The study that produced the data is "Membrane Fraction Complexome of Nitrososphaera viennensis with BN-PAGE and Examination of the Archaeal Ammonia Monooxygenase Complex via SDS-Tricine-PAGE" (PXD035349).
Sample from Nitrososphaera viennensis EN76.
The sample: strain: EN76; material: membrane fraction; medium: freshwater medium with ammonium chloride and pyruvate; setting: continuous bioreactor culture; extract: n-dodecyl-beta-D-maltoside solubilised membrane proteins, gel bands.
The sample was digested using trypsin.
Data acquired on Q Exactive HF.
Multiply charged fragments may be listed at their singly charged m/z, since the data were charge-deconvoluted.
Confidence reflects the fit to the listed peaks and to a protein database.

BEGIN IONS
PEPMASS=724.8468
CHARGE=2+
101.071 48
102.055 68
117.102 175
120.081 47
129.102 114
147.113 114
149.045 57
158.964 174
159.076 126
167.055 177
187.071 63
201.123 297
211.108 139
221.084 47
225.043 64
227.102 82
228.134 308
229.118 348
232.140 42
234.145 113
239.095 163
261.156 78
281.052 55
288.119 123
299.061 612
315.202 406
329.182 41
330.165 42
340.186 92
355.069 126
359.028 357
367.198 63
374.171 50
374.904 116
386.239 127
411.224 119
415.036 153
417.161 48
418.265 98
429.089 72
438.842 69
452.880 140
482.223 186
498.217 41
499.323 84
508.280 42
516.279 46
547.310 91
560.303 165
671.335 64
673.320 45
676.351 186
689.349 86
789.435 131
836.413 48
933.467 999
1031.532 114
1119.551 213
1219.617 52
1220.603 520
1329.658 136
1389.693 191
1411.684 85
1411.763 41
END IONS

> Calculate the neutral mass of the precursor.
Taking the proton mass 1.00728 off the m/z and then multiplying by 2 gives 1447.679 Da.

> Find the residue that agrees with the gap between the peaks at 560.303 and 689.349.
The spacing of 129.046 matches glutamate (E), whose residue mass is 129.043.

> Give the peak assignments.
102.055 → imm(E)
120.081 → imm(F)
129.102 → y1-H2O
147.113 → y1
201.123 → a2
211.108 → b2-H2O
229.118 → b2
261.156 → y2
288.119 → int ETG
330.165 → b3
374.171 → int EPF
417.161 → int ETGE
498.217 → b5-H2O
560.303 → y5
671.335 → y6-H2O
673.320 → int PFEGLE
689.349 → y6
836.413 → y7
933.467 → y8

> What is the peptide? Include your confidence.
VETGEPFEGLENK [0.99]

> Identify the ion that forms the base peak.
The ion y8 accounts for m/z 933.467: the last 8 residues (PFEGLENK), charge 1+.

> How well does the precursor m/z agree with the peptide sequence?
Theory gives m/z 724.8488; the error is then -2.8 ppm.

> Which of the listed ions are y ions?
y1, y2, y5, y6, y7 and y8.

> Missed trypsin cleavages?
Missed cleavages: none.